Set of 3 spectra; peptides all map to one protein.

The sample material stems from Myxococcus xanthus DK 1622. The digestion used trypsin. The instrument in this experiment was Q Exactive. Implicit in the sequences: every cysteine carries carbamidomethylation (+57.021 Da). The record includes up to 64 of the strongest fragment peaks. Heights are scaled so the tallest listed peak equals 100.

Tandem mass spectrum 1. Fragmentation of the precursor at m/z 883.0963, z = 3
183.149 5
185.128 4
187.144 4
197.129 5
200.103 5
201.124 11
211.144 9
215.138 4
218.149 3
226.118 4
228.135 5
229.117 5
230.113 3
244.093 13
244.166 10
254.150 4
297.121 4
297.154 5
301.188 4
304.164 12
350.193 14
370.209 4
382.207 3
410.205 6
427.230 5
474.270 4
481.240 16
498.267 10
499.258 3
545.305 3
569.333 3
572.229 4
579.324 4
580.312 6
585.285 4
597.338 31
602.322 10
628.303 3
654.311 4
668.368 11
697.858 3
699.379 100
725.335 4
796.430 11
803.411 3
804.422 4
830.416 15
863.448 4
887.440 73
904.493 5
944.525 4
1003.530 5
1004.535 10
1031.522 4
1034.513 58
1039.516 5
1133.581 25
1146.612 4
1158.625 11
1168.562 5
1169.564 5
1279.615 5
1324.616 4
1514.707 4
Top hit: QAGGLAVAQNEESCVVFGMPGAAVER, probability 0.99
Fragment matches:
183.149 5 none
185.128 4 internal-LA
187.144 4 none
197.129 5 none
200.103 5 b2
201.124 11 internal-VE-CO
211.144 9 none
215.138 4 none
218.149 3 none
226.118 4 internal-PGA
228.135 5 internal-GGL
229.117 5 internal-VE
230.113 3 none
244.093 13 internal-NE
244.166 10 none
254.150 4 none
297.121 4 b4-NH3
297.154 5 internal-PGAA
301.188 4 none
304.164 12 y2
350.193 14 y7++
370.209 4 internal-AVAQ
382.207 3 none
410.205 6 b5-NH3
427.230 5 b5
474.270 4 y4
481.240 16 b6-NH3
498.267 10 b6
499.258 3 none
545.305 3 y5
569.333 3 none
572.229 4 none
579.324 4 b7-H2O
580.312 6 b7-NH3
585.285 4 none
597.338 31 b7
602.322 10 y6
628.303 3 none
654.311 4 none
668.368 11 b8
697.858 3 none
699.379 100 y7
725.335 4 none
796.430 11 b9
803.411 3 none
804.422 4 none
830.416 15 y8
863.448 4 none
887.440 73 y9
904.493 5 none
944.525 4 none
1003.530 5 none
1004.535 10 none
1031.522 4 none
1034.513 58 y10
1039.516 5 b11
1133.581 25 y11
1146.612 4 none
1158.625 11 none
1168.562 5 b12
1169.564 5 b12 M+1
1279.615 5 none
1324.616 4 none
1514.707 4 b15

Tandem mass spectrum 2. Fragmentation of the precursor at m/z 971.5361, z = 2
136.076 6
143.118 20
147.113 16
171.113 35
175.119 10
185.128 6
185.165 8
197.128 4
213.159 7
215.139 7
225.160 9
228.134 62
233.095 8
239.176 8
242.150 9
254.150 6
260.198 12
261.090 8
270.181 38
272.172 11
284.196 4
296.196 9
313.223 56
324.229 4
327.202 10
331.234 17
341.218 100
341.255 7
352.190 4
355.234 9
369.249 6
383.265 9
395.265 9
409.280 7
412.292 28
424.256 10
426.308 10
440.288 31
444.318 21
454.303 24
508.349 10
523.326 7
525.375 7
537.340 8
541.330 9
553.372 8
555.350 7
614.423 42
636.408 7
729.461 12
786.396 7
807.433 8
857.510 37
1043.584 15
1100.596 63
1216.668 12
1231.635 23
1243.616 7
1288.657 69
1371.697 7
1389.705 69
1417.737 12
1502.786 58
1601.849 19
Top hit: AVGLVLTGMGADGADGLLAIK, probability 0.99
Fragment matches:
136.076 6 none
143.118 20 a2
147.113 16 y1
171.113 35 b2
175.119 10 none
185.128 6 internal-LA
185.165 8 internal-LV-CO
197.128 4 internal-LT-H2O
213.159 7 internal-LV
215.139 7 internal-LT
225.160 9 none
228.134 62 b3
233.095 8 none
239.176 8 none
242.150 9 none
254.150 6 none
260.198 12 y2
261.090 8 none
270.181 38 internal-VGL
272.172 11 none
284.196 4 internal-GLL
296.196 9 none
313.223 56 y3-H2O
324.229 4 none
327.202 10 none
331.234 17 y3
341.218 100 b4
341.255 7 none
352.190 4 none
355.234 9 internal-GLLA
369.249 6 internal-VGLV
383.265 9 internal-GLVL
395.265 9 none
409.280 7 none
412.292 28 a5
424.256 10 none
426.308 10 y4-H2O
440.288 31 b5
444.318 21 y4
454.303 24 none
508.349 10 none
523.326 7 none
525.375 7 a6
537.340 8 none
541.330 9 none
553.372 8 b6
555.350 7 none
614.423 42 y6
636.408 7 b7-H2O
729.461 12 none
786.396 7 none
807.433 8 none
857.510 37 y9
1043.584 15 none
1100.596 63 y12
1216.668 12 none
1231.635 23 y13
1243.616 7 none
1288.657 69 y14
1371.697 7 y15-H2O
1389.705 69 y15
1417.737 12 none
1502.786 58 y16
1601.849 19 y17

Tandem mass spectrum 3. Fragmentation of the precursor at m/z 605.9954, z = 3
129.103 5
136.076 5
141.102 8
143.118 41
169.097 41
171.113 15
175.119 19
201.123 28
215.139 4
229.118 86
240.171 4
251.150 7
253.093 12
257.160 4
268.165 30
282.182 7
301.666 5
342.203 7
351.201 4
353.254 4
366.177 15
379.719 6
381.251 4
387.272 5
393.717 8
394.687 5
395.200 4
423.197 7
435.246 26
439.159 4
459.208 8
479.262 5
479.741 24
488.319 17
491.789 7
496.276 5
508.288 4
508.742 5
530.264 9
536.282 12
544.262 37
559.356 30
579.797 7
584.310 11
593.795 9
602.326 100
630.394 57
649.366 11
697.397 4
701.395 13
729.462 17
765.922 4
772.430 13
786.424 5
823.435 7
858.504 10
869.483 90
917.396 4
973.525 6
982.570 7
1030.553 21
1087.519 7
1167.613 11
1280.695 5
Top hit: AVDHLIHGDEVAATLVR, probability 0.99
Fragment matches:
129.103 5 none
136.076 5 none
141.102 8 none
143.118 41 a2
169.097 41 none
171.113 15 b2
175.119 19 y1
201.123 28 none
215.139 4 internal-TL
229.118 86 none
240.171 4 none
251.150 7 internal-HL
253.093 12 internal-DH
257.160 4 y2-NH3
268.165 30 none
282.182 7 none
301.666 5 none
342.203 7 none
351.201 4 none
353.254 4 none
366.177 15 internal-DHL
379.719 6 none
381.251 4 none
387.272 5 y3
393.717 8 b7++
394.687 5 none
395.200 4 a4
423.197 7 b4
435.246 26 none
439.159 4 internal-HGDE
459.208 8 none
479.262 5 internal-DHLI
479.741 24 b9++
488.319 17 y4
491.789 7 none
496.276 5 none
508.288 4 a5
508.742 5 none
530.264 9 none
536.282 12 b5
544.262 37 b10++
559.356 30 y5
579.797 7 none
584.310 11 y11++
593.795 9 b11++
602.326 100 none
630.394 57 y6
649.366 11 b6
697.397 4 y13++
701.395 13 none
729.462 17 y7
765.922 4 y14++
772.430 13 none
786.424 5 b7
823.435 7 y15++
858.504 10 y8
869.483 90 none
917.396 4 none
973.525 6 y9
982.570 7 none
1030.553 21 y10
1087.519 7 b10
1167.613 11 y11
1280.695 5 y12
Probable co-eluting peptide: VELPAVPTTAGR, 2+, precursor 605.84. Ions: b2 (229.118) | b3 (342.203) | y6 (602.326) | y7 (701.395) | y8 (772.430) | y9 (869.483) | y10 (982.570)

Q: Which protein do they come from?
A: Protein-glutamate methylesterase/protein-glutamine glutaminase 2 (cheB2, Q1D225).

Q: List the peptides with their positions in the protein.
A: AVGLVLTGMGADGADGLLAIK (277-297), QAGGLAVAQNEESCVVFGMPGAAVER (298-323), AVDHLIHGDEVAATLVR (325-341).

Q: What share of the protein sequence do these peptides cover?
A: The peptides include 64 of the 352 residues of the protein (18%).